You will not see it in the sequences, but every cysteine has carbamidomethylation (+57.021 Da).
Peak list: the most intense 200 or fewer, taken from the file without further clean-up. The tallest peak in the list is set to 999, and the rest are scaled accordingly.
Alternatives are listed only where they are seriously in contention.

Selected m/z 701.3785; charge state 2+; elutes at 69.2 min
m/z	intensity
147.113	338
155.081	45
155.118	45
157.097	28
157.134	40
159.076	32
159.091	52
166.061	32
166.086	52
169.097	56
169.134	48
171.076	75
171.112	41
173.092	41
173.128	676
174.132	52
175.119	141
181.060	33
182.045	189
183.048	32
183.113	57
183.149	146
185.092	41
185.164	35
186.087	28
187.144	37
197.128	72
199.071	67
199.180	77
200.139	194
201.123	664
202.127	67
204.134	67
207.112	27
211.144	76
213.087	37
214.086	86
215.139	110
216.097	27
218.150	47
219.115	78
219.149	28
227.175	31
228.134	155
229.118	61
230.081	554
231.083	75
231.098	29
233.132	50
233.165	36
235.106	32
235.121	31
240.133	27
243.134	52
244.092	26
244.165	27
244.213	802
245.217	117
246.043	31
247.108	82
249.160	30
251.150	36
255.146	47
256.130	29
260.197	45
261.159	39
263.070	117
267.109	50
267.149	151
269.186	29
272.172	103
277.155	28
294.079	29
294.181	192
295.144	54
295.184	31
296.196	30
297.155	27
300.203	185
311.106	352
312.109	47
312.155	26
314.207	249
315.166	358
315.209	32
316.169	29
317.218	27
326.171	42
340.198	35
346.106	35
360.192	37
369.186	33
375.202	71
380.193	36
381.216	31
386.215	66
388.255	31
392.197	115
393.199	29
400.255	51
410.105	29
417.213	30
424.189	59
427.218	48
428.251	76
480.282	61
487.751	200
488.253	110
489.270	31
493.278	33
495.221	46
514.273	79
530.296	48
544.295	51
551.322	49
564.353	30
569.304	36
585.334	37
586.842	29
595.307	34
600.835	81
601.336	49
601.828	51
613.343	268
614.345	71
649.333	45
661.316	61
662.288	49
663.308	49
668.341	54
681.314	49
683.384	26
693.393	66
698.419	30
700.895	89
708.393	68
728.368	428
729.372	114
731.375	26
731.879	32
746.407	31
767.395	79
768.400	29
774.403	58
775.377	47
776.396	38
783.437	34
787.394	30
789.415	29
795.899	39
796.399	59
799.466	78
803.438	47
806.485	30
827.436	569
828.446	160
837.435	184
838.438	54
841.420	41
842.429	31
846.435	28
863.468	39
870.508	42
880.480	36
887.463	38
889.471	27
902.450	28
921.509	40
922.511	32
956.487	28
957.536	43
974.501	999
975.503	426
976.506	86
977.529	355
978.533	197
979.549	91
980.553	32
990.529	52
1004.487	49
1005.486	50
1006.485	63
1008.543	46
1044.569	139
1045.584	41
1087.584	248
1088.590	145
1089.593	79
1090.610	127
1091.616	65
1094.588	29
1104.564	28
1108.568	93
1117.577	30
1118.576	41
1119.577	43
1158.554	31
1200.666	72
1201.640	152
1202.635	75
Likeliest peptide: SLNLFVDVQNPR
Assignment confidence: 99%
Bonds covered: 10 of 11 | Species: Entamoeba histolytica
Identified fragments: {"974.501": "y(8)", "173.128": "a(2)", "201.123": "b(2)", "827.436": "y(7)", "728.368": "y(6)", "975.503": "y(8) isotope", "315.166": "b(3)", "613.343": "y(5)", "1087.584": "y(9)", "487.751": "y(8)^2+", "828.446": "y(7) isotope", "1201.640": "y(10)", "1088.590": "y(9) isotope", "175.119": "y(1)", "729.372": "y(6) isotope", "488.253": "y(8)^2+ isotope", "272.172": "y(2)", "976.506": "y(8) 2nd isotope", "514.273": "y(4)", "1089.593": "y(9) 2nd isotope", "428.251": "b(4)", "1202.635": "y(10) isotope", "375.202": "internal NLF", "614.345": "y(5) isotope", "202.127": "b(2) isotope", "386.215": "y(3)", "183.113": "b(2)-18", "174.132": "a(2) isotope", "400.255": "a(4)", "544.295": "y(9)^2+", "255.146": "y(2)-17", "369.186": "y(3)-17", "316.169": "b(3) isotope", "789.415": "b(7)", "956.487": "y(8)-18", "297.155": "b(3)-18"}

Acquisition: Biological source: Entamoeba histolytica HM-1:IMSS. Sample details: strain: HM-1:IMSS; material: trophozoites; genotype: empty vector (pEhEx-HA mock); treatment: DSP crosslinking; medium: BIS medium; extract: anti-HA co-immunoprecipitation eluate. Digestion of the proteins employed trypsin. The instrument used was Orbitrap Fusion Lumos.